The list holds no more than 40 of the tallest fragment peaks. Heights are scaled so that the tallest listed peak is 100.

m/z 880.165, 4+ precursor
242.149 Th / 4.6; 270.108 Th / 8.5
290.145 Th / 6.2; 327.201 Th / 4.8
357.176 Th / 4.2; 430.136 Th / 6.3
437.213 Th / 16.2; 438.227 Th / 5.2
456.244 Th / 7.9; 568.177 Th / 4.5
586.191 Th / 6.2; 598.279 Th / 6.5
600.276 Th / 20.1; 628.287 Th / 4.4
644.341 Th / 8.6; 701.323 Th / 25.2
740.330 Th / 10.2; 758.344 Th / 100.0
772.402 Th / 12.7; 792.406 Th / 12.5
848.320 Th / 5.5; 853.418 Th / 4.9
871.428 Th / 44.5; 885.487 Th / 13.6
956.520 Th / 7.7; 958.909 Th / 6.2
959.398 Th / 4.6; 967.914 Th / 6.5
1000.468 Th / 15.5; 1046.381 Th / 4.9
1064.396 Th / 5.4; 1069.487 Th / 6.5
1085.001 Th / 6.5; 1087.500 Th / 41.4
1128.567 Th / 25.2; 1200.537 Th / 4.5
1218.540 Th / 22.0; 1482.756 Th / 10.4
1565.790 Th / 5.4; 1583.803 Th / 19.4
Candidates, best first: {"MKEAALQIAGDPSGITPGDC[Carbamidomethyl]SSLMSEIGTYFDR": 0.99}
Monoisotopic mass: 3516.6211 Da
Bonds covered: 16 of 32
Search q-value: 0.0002
Order not fixed by the main ion series: M1-L6, G10-D11, P12-I15, P17-L23, D32-R33
Assignments: int(LQ) 242.149, int(GDP) 270.108, y2+ 290.145, int(IAGD) 357.176, int(PGDC[Carbamidomethyl]) 430.136, y3+ 437.213, int(PSGIT) 456.244, y4+ 600.276, b6+ 644.341, y5+ 701.323, y6-H2O+ 740.330, y6+ 758.344, b7+ 772.402, b16++ 792.406, y7-H2O+ 853.418, y7+ 871.428, b8+ 885.487, b9+ 956.520, y17-H2O++ 958.909, y17-NH3++ 959.398, y17++ 967.914, y8+ 1000.468, y9-H2O+ 1069.487, b22-H2O++ 1085.001, y9+ 1087.500, b11+ 1128.567, y10-H2O+ 1200.537, y10+ 1218.540, b15+ 1482.756, b16-H2O+ 1565.790, b16+ 1583.803

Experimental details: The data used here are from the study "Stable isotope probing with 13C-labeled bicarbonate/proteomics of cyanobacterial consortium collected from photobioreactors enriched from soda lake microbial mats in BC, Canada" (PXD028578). The sample derives from Phormidium sp. OSCR. Conditions of this sample: material: cell pellet; treatment: 13C-bicarbonate (2% 13C); setting: stirred photobioreactor, 16:8 h light:dark. Enzymatic digestion was performed using trypsin. The fragmentation method was HCD, and the measurements were made on Q Exactive.